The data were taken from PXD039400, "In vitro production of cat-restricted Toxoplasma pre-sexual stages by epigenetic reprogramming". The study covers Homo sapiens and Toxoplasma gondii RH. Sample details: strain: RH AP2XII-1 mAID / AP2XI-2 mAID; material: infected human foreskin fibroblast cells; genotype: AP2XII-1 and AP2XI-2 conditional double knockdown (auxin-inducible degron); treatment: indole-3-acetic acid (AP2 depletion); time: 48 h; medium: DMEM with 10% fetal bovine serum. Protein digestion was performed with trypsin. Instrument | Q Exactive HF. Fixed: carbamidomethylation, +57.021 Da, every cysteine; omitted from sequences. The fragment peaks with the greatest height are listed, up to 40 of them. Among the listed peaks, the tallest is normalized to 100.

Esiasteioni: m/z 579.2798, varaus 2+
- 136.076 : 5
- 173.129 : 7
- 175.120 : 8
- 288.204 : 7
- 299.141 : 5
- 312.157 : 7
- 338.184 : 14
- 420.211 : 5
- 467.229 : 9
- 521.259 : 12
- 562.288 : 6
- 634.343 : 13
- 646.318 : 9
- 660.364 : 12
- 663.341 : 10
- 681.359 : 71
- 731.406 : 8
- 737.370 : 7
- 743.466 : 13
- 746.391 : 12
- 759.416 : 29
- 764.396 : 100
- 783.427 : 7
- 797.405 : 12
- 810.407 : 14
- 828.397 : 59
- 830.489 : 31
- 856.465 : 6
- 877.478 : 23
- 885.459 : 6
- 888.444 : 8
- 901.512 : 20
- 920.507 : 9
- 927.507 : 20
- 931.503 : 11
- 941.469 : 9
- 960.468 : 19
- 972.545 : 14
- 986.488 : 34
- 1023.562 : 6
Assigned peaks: 175.120 [y1 +R]; 338.184 [y2 +Y]; 467.229 [y3 +E]; 681.359 [y5 +TL]; 828.397 [y6 +M(ox)]; 764.396 [y6-CH4SO]; 877.478 [y7-CH4SO]; 312.157 [b3-H2O]; 136.076 [immonium Y]
Potential peptides:
1) DTIM(ox)TLEYR (secure)
Mods: oxidation on M4
Formula: C49H80N12O18S
Precursor mass error: +1.4 ppm
Intensity explained: 44%
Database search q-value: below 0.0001
Organism: Toxoplasma gondii
Measured neutral mass: 1156.545 Da